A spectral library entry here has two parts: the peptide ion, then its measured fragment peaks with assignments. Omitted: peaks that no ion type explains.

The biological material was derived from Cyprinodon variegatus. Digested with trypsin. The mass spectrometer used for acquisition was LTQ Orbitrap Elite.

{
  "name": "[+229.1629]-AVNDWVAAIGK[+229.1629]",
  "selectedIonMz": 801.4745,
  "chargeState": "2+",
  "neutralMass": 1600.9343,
  "msms": [[159.092, 1365, "immonium W"], [230.170, 10000, "intact tag"], [273.213, 1650, "a1"], [301.207, 3830, "b1"], [372.282, 1150, "a2"], [376.277, 928, "y1"], [400.275, 1854, "b2"], [433.297, 2579, "y2"], [514.319, 528, "b3"], [546.382, 1311, "y3"], [617.416, 881, "y4"], [629.345, 9100, "b4"], [688.456, 3851, "y5"], [787.521, 775, "y6"], [815.423, 1840, "b5"], [914.490, 2353, "b6"], [973.606, 841, "y7"], [985.528, 2118, "b7"], [1056.559, 1386, "b8"], [1601.940, 1966, "parent"]]
}
Confidence: 99%

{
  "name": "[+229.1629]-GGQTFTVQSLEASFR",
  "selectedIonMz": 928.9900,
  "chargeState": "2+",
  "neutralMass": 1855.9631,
  "msms": [[120.081, 3003, "immonium F"], [158.093, 2217, "y1-17"], [175.119, 6365, "y1"], [230.170, 10000, "intact tag"], [259.197, 1700, "a1"], [287.192, 3045, "b1"], [305.161, 4028, "y2-17"], [344.214, 1946, "b2"], [409.218, 1426, "y3"], [444.277, 3387, "a3"], [463.230, 1375, "y4-17"], [472.271, 4375, "b3"], [480.257, 2530, "y4"], [545.325, 2264, "a4"], [573.319, 4839, "b4"], [609.299, 1305, "y5"], [692.389, 3364, "a5"], [720.387, 5515, "b5"], [803.425, 4543, "b6-18"], [821.435, 8341, "b6"], [920.502, 4299, "b7"], [937.467, 2642, "y8"], [1036.544, 3562, "y9"]]
}
Confidence: 99%

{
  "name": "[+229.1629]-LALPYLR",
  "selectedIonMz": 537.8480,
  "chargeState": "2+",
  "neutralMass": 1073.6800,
  "msms": [[112.087, 349, "immonium R-17"], [136.076, 591, "immonium Y"], [158.093, 696, "y1-17"], [175.119, 5049, "y1"], [230.171, 6724, "intact tag"], [271.177, 1365, "y2-17"], [288.204, 408, "y2"], [315.260, 1388, "a1"], [343.255, 2563, "b1"], [374.208, 1014, "int(LPY)"], [386.298, 611, "a2"], [414.292, 6465, "b2"], [434.241, 626, "y3-17"], [499.380, 1080, "a3"], [527.376, 10000, "b3"], [531.293, 3467, "y4-17"], [548.319, 1859, "y4"], [624.429, 420, "b4"], [661.403, 996, "y5"], [732.439, 2490, "y6"], [759.495, 624, "a5"], [787.489, 783, "b5"], [1074.682, 3784, "parent"]]
}
Confidence: 99%

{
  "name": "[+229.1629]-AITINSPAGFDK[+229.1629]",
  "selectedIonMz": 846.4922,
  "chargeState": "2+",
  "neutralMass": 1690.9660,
  "msms": [[226.119, 281, "int(PAG)"], [230.170, 10000, "intact tag"], [273.213, 3186, "a1"], [301.207, 6701, "b1"], [376.276, 4674, "y1"], [386.296, 2284, "a2"], [414.292, 4080, "b2"], [487.344, 704, "a3"], [488.216, 450, "int(PAGFD)"], [491.302, 1019, "y2"], [497.328, 930, "b3-18"], [515.339, 5277, "b3"], [600.429, 869, "a4"], [610.413, 634, "b4-18"], [628.422, 1746, "b4"], [638.371, 689, "y3"], [695.393, 1636, "y4"], [714.474, 453, "a5"], [742.466, 2142, "b5"], [766.430, 872, "y5"], [801.498, 381, "a6"], [811.487, 284, "b6-18"], [829.499, 1120, "b6"], [863.484, 3411, "y6"], [950.514, 1383, "y7"], [997.582, 308, "b8"], [1064.556, 1027, "y8"], [1691.966, 597, "parent"]]
}
Confidence: 99%